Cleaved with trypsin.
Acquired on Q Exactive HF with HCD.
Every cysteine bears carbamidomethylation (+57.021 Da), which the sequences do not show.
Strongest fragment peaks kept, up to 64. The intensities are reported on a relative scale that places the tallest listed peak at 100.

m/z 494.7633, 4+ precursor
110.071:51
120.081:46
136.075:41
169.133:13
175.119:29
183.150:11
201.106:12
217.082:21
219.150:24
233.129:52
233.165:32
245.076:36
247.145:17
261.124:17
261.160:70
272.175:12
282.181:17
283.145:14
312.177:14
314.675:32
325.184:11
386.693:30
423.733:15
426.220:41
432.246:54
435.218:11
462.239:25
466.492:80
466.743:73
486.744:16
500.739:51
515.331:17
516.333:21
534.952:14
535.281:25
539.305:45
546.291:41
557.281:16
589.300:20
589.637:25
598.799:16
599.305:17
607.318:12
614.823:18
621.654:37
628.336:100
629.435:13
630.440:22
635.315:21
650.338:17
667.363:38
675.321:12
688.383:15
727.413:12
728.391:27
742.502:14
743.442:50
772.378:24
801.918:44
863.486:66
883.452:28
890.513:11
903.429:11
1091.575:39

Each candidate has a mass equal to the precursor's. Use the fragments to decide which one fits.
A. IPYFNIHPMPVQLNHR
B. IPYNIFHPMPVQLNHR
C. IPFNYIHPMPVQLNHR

Answer: A (IPYFNIHPMPVQLNHR). Matched ions (b and y): 18 for A, 16 for B and 15 for C.

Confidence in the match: confident, 99%
Explained peaks: y15++++ at 466.492, y15++++ iso1 at 466.743, y7 at 863.486, y7++ at 432.246, int. PY-CO at 233.129, immonium H at 110.071, immonium F at 120.081, y4 at 539.305, y13++ at 801.918, y3 at 426.220, y9++ at 546.291, immonium Y at 136.075, y9 at 1091.575, y5 at 667.363, y15+++ at 621.654, y1 at 175.119, y14++ at 883.452, y12++ at 728.391, y14+++ iso1 at 589.637, int. PYFNIH at 772.378, b5 at 635.315, y14+++ at 589.300, y10++ at 614.823, y5-NH3 at 650.338, int. PY at 261.124, b9++ at 557.281, y7-NH3++ at 423.733, y13+++ at 534.952, y2 at 312.177, a2 at 183.150